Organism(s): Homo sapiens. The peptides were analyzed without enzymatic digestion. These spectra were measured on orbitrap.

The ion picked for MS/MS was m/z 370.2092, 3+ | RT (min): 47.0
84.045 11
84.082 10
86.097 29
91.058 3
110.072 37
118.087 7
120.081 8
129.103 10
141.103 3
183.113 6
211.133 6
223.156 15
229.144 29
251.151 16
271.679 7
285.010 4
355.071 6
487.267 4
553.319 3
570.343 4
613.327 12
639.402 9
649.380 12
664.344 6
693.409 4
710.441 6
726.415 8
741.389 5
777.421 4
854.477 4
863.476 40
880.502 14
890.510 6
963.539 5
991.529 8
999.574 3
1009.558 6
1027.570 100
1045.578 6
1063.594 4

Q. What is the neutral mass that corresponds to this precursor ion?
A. The m/z less the proton mass (1.00728), all multiplied by 3, is 1107.606 Da.

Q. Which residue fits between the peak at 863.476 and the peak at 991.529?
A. Delta = 128.053; match: glutamine (Q) (residue mass 128.059).

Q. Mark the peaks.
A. y1+ 118.09 | b2+ 251.15 | b5+ 649.38 | b7+ 863.48 | b8+ 991.53 | b8-H2O++ 487.27 | a2+ 223.16 | a8+ 963.54 | Imm-E-H2O 84.05 | Imm-L/I 86.10 | Imm-H 110.07

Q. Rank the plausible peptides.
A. HLLERVDQV [very likely]

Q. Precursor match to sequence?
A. Expected m/z 370.2085; deviation +1.9 ppm.

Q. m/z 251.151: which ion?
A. The peak at m/z 251.151 is b2+: the first 2 residues (HL), charge 1+.

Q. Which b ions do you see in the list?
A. b2, b5, b7 and b8.

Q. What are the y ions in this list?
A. y1.